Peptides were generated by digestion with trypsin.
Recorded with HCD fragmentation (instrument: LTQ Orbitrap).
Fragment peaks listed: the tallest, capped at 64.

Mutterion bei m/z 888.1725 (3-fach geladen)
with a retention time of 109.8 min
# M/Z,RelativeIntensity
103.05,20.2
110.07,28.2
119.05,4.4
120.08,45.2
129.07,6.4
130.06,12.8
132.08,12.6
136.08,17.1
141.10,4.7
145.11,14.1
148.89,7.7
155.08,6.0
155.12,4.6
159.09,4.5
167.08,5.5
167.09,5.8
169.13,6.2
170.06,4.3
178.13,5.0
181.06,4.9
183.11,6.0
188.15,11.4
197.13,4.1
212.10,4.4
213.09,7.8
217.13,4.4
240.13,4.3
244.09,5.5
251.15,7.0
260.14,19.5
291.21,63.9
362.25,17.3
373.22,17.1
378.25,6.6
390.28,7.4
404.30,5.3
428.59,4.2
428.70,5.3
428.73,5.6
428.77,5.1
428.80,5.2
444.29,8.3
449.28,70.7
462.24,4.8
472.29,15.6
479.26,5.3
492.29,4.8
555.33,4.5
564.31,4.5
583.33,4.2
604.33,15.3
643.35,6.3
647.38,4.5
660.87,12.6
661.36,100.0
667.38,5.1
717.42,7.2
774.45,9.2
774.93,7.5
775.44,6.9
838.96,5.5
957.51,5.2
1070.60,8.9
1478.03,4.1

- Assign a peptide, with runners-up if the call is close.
  - [iTRAQ4plex]-DIVTNNGVIHLIDQVLIPDSAK[iTRAQ4plex]: 99%

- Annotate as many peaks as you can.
  immonium H 110.07
cleaved tag 145.11
int(PD) 213.09
int(DQ) 244.09
int(IH) 251.15
b1 260.14
y1 291.21
y2 362.25
b2 373.22
a3 444.29
y3 449.28
b3 472.29
int(HLID) 479.26
b4-H2O 555.33
y4 564.31
b10++ 604.33
y5-H2O 643.35
b11++ 660.87
y5 661.36
b12++ 717.42
y6 774.45
b13++ 774.93
b14++ 838.96
b8 957.51
b9 1070.60

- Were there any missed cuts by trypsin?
  No missed cleavages.